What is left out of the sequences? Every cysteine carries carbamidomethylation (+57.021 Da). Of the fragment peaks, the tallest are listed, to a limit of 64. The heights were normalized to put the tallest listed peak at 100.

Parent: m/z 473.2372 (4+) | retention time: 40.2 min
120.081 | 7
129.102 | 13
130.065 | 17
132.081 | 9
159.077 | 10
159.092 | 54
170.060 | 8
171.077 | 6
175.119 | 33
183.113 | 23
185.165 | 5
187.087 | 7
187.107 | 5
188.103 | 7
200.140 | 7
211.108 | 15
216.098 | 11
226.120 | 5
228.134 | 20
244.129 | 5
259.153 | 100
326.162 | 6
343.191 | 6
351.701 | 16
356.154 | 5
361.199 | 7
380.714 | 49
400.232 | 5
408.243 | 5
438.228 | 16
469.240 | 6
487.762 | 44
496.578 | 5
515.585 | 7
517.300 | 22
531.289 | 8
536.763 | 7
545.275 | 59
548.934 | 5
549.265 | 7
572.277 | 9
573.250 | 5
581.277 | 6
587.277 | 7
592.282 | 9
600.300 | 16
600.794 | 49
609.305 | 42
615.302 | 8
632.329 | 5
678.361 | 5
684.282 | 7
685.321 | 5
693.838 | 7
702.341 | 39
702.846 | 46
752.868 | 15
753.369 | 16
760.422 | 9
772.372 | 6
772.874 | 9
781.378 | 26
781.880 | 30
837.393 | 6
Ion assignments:
* 175.119 = y1
* 517.300 = y3
* 259.153 = y3++
* 632.329 = y4
* 760.422 = y5
* 380.714 = y5++
* 438.228 = y6++
* 487.762 = y7++
* 545.275 = y8++
* 609.305 = y9++
* 702.341 = y10++
* 752.868 = y11++
* 781.378 = y12++
* 228.134 = b2
* 615.302 = y4-NH3
* 536.763 = y8-NH3++
* 600.300 = y9-H2O++
* 600.794 = y9-NH3++
* 693.838 = y10-NH3++
* 772.372 = y12-H2O++
* 211.108 = b2-NH3
* 469.240 = b5-H2O
* 200.140 = a2
* 159.077 = internal TG
* 188.103 = internal NT-CO
* 216.098 = internal NT
* 244.129 = internal DK
* 343.191 = internal WR
* 159.092 = immonium W
* 702.846 = y10++ isotope
* 753.369 = y11++ isotope
* 772.874 = y12-H2O++ isotope
* 781.880 = y12++ isotope
Best hit: LNTGTWQDVDKDWRR
ID confidence: confident
Other contenders: none close
Matched intensity: 77%
Cleavages seen: 12 of 14
Species: Homo sapiens
Measured neutral mass: 1888.920 Da

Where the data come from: Source species: Homo sapiens. The digestion used trypsin. Fragment ions were generated by HCD.